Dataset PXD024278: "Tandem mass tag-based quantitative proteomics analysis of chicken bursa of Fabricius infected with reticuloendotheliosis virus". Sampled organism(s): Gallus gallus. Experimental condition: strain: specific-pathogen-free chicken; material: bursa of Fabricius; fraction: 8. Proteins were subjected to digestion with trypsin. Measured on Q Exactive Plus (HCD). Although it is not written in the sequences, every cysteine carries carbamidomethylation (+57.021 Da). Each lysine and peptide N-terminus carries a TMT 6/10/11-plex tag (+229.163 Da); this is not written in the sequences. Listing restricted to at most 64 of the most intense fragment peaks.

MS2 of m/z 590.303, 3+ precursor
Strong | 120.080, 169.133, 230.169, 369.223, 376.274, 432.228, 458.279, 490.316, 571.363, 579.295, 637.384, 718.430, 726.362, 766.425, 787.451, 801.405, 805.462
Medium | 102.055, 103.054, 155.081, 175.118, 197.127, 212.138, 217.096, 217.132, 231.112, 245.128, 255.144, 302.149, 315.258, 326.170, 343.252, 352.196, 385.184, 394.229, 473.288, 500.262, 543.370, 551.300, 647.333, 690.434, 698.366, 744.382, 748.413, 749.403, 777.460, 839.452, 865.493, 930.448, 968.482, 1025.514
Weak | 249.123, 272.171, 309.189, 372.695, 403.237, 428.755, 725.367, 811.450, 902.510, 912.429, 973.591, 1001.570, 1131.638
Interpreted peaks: [(120.08, "immonium F"), (726.36, "b4"), (579.30, "b3"), (230.17, "intact tag"), (369.22, "y3"), (432.23, "b2"), (801.41, "y7"), (352.20, "y3-NH3"), (500.26, "y4"), (839.45, "b5"), (698.37, "a4"), (647.33, "y5"), (744.38, "y6"), (102.06, "immonium E"), (175.12, "y1"), (930.45, "y8"), (1025.51, "b7"), (968.48, "b6"), (302.15, "int GPF"), (551.30, "a3"), (255.14, "y2-NH3"), (811.45, "a5"), (372.70, "y6 2+"), (912.43, "y8-H2O"), (272.17, "y2")]
Interpretation: SDFFLEGPFMPPR
Assignment confidence: almost certain, 99%
Share of listed intensity explained: 47%
Bonds covered: 11 of 12
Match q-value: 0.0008